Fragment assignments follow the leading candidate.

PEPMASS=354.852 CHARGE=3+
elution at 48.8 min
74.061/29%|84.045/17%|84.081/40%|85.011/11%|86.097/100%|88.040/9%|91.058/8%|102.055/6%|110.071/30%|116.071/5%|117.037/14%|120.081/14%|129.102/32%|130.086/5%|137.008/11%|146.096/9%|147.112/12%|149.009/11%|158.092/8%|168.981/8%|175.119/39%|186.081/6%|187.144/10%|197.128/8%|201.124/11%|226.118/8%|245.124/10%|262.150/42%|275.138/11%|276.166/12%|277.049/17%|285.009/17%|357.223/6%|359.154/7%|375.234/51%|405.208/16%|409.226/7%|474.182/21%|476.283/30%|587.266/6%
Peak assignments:
ion	m/z
y1 +R	175.12
y2 +S	262.15
y3 +L	375.23
y4 +T	476.28
b3 +N(deam)KD	359.15
b4 +D	474.18
b5 +L	587.27
y1-NH3	158.09
y2-NH3	245.12
y3-H2O	357.22
b2-H2O	226.12
a1	88.04
internal LS	201.12
imm(T)	74.06
imm(K-NH3)	84.08
imm(L/I)	86.10
Interpretation: N(deam)KDDLTLSR
ID confidence: 90%
Cleavages seen: 6 of 8; Stretches of unproven order: N1-D3

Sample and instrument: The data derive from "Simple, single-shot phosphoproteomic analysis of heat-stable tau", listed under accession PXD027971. The study's record names Macaca mulatta and Rattus norvegicus. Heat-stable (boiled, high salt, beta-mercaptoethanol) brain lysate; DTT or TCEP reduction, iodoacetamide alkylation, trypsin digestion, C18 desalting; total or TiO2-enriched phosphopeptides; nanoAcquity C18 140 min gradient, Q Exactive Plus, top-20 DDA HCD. Experimental condition: material: dorsolateral prefrontal cortex; time: 25.3 years of age; age group: aged; extract: heat-stable fraction, total lysate (unenriched). Cleaved with trypsin.